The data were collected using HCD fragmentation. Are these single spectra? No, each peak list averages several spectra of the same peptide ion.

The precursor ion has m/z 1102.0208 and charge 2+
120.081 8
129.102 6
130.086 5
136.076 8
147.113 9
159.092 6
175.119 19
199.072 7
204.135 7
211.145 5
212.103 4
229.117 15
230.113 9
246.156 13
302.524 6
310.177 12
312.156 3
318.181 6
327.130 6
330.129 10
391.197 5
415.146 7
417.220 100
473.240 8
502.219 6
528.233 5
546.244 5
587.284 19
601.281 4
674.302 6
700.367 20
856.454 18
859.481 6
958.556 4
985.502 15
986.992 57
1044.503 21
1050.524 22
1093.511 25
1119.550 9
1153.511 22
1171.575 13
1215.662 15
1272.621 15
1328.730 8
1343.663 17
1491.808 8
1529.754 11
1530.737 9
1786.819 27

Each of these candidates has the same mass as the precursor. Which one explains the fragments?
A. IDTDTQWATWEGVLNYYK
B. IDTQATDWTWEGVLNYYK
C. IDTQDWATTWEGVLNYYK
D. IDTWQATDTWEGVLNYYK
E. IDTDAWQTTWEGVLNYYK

It is A, IDTDTQWATWEGVLNYYK.

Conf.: 99%
Explained peaks:
y1: 147.11
y2: 310.18
y3: 473.24
y4: 587.28
y5: 700.37
y7: 856.45
y8: 985.50
y9: 1171.58
y10: 1272.62
y11: 1343.66
y12: 1529.75
b2: 229.12
b5: 546.24
b6: 674.30
y1-H2O: 129.10
y1-NH3: 130.09
b3-H2O: 312.16
b5-H2O: 528.23
prec-NH3(2+): 1093.51
LNY internal: 391.20
Y immonium: 136.08
W immonium: 159.09
y12 isotope: 1530.74